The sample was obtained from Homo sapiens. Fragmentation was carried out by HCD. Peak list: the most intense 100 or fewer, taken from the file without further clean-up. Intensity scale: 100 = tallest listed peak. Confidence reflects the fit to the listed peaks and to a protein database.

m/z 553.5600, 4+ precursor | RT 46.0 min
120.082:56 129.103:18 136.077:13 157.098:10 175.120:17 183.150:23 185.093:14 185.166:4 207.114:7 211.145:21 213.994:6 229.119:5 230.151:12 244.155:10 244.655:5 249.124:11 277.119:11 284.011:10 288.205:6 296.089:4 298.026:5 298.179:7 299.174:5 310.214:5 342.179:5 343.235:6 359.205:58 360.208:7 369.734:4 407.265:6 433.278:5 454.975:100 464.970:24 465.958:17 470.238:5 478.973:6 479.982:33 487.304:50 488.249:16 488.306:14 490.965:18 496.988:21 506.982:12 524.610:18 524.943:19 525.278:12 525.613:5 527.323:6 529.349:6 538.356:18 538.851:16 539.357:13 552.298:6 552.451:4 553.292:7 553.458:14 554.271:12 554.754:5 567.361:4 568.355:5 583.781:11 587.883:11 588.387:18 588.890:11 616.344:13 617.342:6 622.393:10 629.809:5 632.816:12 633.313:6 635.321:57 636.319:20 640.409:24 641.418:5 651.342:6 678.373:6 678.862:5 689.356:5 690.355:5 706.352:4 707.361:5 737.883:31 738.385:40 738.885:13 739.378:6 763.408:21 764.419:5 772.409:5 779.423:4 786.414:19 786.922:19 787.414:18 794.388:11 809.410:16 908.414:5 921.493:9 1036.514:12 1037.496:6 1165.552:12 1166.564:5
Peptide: TKLPLSPPLVEDSAFEPSRK
Confidence: confident, 99%
Molecular formula: C100H163N25O31 | Theoretical neutral mass: 2210.1947 Da | Error: +7.3 ppm | Bond coverage: 12 of 19 | Measured neutral mass: 2210.211 Da | Residues whose order the peaks leave open: T1-K2, P4-S6, S13-A14, P17-K20
What each peak is: y4 = 487.304, y4++ = 244.155, y5 = 616.344, y6 = 763.408, y8 = 921.493, y9 = 1036.514, y10 = 1165.552, y11++ = 632.816, y12++ = 689.356, y13++ = 737.883, y14++ = 786.414, y14+++ = 524.610, b2 = 230.151, b3 = 343.235, b6 = 640.409, y1-H2O = 129.103, b6-H2O = 622.393, int. PLS = 298.179, int. PLV = 310.214, int. PPLV = 407.265, int. EPSR = 470.238, int. PPLVED = 651.342, imm(F) = 120.082, y4++ isotope = 244.655, y4 isotope = 488.306, y14+++ isotope = 524.943, y14+++ 2nd isotope = 525.278, y14+++ 3rd isotope = 525.613, y5 isotope = 617.342, y11++ isotope = 633.313, b6 isotope = 641.418, y13++ isotope = 738.385, y13++ 2nd isotope = 738.885, y14++ isotope = 786.922, y10 isotope = 1166.564